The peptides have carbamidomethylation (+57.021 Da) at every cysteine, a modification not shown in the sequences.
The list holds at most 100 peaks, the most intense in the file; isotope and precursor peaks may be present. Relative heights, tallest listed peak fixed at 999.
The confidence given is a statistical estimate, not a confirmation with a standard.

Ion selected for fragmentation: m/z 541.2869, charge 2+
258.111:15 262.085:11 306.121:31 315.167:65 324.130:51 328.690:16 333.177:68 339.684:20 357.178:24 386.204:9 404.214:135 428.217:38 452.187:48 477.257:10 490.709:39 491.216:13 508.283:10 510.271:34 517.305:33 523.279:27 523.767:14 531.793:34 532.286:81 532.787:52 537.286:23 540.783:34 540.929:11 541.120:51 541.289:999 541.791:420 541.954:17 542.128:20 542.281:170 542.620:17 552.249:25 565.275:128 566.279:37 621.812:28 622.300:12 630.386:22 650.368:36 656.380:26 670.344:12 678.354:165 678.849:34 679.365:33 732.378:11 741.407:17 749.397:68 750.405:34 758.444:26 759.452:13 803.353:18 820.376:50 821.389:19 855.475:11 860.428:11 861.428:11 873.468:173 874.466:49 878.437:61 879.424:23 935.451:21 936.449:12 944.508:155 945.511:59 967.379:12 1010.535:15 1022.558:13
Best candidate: HADQLIAEGK (very high)
Elemental formula: C46H76N14O16
Theoretical neutral mass: 1080.5564 Da
Precursor error: +2.7 ppm
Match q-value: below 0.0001
Protein match: Glutamate--tRNA ligase (gltX, Q1D8Y1)
Position in protein: 95-104
Measured neutral mass: 1080.559 Da
Fragment ions:
258.111 internal-AEG
306.121 b3-H2O
315.167 y3-H2O
324.130 b3
333.177 y3
339.684 b6^2+
357.178 internal-DQL
386.204 y4-H2O
404.214 y4
428.217 internal-ADQL
452.187 b4
517.305 y5
532.286 prec-H2O^2+
532.787 prec-H2O^2+ M+1
541.289 prec^2+
541.791 prec^2+ M+1
565.275 b5
566.279 b5 M+1
630.386 y6
678.354 b6
732.378 b7-NH3
741.407 y7-NH3
749.397 b7
750.405 b7 M+1
758.444 y7
759.452 y7 M+1
860.428 b8-H2O
861.428 b8-H2O M+1
873.468 y8
874.466 y8 M+1
878.437 b8
935.451 b9
936.449 b9 M+1
944.508 y9
945.511 y9 M+1

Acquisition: The sample originates from Myxococcus xanthus DK 1622. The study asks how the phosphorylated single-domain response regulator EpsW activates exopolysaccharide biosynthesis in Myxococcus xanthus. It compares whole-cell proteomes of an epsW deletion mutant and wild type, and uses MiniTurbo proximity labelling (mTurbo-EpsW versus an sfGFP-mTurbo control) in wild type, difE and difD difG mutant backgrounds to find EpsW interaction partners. Enzymatic digestion was performed using trypsin. How were the spectra acquired? On Orbitrap Exploris 480, using HCD.